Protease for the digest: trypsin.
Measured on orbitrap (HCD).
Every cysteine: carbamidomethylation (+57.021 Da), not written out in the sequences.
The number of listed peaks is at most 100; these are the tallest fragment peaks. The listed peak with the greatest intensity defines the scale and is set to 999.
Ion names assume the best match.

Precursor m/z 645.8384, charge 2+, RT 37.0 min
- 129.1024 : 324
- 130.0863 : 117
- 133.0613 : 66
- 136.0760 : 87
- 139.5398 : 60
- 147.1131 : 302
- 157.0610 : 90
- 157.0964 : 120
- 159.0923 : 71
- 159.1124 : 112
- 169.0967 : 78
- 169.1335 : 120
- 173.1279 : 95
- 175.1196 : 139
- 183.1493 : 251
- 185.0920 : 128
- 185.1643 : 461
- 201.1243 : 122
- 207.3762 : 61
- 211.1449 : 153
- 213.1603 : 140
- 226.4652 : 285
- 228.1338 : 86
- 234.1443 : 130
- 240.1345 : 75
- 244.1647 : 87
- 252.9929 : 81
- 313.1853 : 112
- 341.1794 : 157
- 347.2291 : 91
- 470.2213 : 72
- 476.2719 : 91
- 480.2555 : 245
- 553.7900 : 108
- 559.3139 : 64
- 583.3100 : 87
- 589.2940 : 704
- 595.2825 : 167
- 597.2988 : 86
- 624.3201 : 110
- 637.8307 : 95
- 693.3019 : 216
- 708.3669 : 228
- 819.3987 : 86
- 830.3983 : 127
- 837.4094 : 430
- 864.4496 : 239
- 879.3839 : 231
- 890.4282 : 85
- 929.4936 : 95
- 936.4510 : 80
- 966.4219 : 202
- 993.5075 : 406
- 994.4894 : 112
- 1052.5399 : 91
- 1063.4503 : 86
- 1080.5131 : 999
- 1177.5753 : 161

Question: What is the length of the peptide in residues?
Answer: The peptide has 12 residues.

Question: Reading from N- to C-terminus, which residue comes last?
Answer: Arginine, i.e. R.

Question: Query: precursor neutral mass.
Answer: Applying (m/z − 1.00728) × 2 yields 1289.662 Da.

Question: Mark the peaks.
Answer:
y1	175.1196
y4	480.2555
y5	595.2825
y6	708.3669
y7	837.4094
y9	993.5075
y10	1080.5131
y11	1177.5753
y11 2+	589.2940
b2	211.1449
b6	583.3100
y7-H2O	819.3987
a2	183.1493
internal GV-CO	129.1024
internal GV	157.0964
internal PS	185.0920
internal PSGV	341.1794
internal PSGVE	470.2213

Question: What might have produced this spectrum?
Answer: LPSGVEIDTGFR - confident, 99%